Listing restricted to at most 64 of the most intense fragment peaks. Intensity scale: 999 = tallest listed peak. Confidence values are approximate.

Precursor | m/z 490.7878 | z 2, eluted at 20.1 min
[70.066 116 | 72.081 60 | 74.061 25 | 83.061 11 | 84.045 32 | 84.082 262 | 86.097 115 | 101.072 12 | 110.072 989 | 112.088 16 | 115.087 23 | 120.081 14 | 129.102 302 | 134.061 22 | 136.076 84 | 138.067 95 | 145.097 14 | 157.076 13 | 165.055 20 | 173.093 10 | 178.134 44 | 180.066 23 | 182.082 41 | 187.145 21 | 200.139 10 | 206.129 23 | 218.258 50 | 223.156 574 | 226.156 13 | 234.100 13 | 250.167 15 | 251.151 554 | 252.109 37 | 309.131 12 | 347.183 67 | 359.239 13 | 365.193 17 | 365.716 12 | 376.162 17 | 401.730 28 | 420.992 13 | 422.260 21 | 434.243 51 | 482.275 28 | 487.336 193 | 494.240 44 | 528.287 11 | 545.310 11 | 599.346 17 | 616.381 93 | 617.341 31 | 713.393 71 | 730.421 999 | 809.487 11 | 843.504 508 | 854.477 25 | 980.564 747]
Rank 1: HLNEKRAL
Assignment confidence: firm, 99%
Elemental formula: C42H73N15O12; Precursor error: +4.8 ppm; Bond coverage: 5 of 7; Organism: Homo sapiens; Observed mass: 979.561 Da; Order not fixed by the main ion series: R6-L8
Ion assignments:
imm(E-18): 84.045
imm(K-17): 84.082
imm(L/I): 86.097
imm(H): 110.072
imm(R-17): 112.088
a2: 223.156
b2: 251.151
b3-18: 347.183
y3: 359.239
b3: 365.193
y6(2+): 365.716
y7(2+): 422.260
parent-17(2+): 482.275
y4: 487.336
b4: 494.240
int. NEKR: 528.287
y5-17: 599.346
y5: 616.381
y6-17: 713.393
y6: 730.421
y7: 843.504
parent: 980.564

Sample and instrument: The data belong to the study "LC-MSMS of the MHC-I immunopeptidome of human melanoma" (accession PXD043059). This sample is of Homo sapiens origin. Sample conditions: extract: MHC class I immunoprecipitated peptides. The peptides under study were measured in the absence of a protease digestion step. The mass spectrometer was orbitrap.